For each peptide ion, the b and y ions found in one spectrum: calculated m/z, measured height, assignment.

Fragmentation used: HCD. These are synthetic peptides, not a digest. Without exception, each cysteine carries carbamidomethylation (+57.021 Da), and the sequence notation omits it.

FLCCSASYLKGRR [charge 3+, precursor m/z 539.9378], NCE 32
(175.12,50) [y1]
(261.16,50) [b2]
(421.19,20) [b3]
(440.26,20) [y7 2+]
(475.78,30) [y8 2+]
(519.30,120) [y9 2+]
(599.31,280) [y10 2+]
(679.33,999) [y11 2+]
(735.87,170) [y12 2+]